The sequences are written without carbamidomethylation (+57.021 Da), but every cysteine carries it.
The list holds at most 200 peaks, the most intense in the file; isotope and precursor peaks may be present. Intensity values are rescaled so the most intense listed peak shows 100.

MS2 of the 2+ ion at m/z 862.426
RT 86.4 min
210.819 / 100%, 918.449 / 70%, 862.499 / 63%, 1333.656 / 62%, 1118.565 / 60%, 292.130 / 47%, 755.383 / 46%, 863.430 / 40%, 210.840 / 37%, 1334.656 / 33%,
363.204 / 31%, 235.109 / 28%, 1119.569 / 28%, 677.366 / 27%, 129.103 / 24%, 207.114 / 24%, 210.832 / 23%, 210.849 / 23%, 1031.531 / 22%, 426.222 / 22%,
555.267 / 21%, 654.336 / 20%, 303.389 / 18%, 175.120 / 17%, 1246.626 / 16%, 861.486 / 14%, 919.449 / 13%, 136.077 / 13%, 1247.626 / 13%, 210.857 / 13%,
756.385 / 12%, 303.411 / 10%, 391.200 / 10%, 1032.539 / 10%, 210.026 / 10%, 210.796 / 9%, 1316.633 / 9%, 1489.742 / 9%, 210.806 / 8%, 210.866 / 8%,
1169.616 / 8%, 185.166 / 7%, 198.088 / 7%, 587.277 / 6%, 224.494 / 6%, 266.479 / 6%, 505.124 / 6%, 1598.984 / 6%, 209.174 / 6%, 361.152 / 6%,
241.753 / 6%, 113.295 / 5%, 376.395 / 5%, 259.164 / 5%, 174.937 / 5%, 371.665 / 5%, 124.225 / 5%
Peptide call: AYGVSQSLYTVEGGHR, probability 0.99
Chemical formula: C75H114N22O25 | Intensity explained: 55% | Cleavages seen: 12 of 15 | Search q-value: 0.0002 | Protein's organism: Drosophila melanogaster | Observed mass: 1722.837 Da | Residues the ladder does not order: A1-Y2, G13-H15
Peak labels: y1 +R at 175.120, y4 +GGH at 426.222, y5 +E at 555.267, y6 +V at 654.336, y7 +T at 755.383, y8 +Y at 918.449, y9 +L at 1031.531, y10 +S at 1118.565, y11 +Q at 1246.626, y12 +S at 1333.656, y14 +GV at 1489.742, b2 +AY at 235.109, b3 +G at 292.130, b4 +V at 391.200, y12-NH3 at 1316.633, a2 at 207.114, a4 at 363.204, immonium Y at 136.077, y7 isotope at 756.385, y8 isotope at 919.449, y9 isotope at 1032.539, y10 isotope at 1119.569, y11 isotope at 1247.626, y12 isotope at 1334.656

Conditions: Source organism: Drosophila melanogaster. The sample was digested using trypsin. The data were collected using HCD fragmentation.